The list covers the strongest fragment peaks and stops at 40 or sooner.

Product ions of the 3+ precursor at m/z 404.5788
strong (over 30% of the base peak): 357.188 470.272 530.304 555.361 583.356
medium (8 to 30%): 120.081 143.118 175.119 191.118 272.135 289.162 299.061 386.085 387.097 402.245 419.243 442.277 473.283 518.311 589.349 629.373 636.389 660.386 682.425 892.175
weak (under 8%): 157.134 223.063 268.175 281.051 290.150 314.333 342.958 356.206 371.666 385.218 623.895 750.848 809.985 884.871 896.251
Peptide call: RAELLVGALNR
Certainty: near certain
Modifications: none
Monoisotopic mass: 1210.7146 Da
Mass error: -0.0 ppm
Protein: alanine transaminase (CHLRE_06g284700v5, A0A2K3DPY9)
Ion assignments: 175.119 is y1; 289.162 is y2; 402.245 is y3; 473.283 is y4; 530.304 is y5; 629.373 is y6; 357.188 is b3; 470.272 is b4; 583.356 is b5; 682.425 is b6; 272.135 is y2-NH3; 385.218 is y3-NH3; 442.277 is a4; 555.361 is a5

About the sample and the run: Sample origin: Chlamydomonas reinhardtii. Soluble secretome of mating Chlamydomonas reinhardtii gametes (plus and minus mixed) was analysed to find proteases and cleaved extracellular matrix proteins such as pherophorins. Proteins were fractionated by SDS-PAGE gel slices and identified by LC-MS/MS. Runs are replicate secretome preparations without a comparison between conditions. Sample details: material: soluble secretome of mating gametes; extract: SDS-PAGE gel slice, tryptic digest. enzyme=trypsin. Data acquired on Orbitrap Fusion.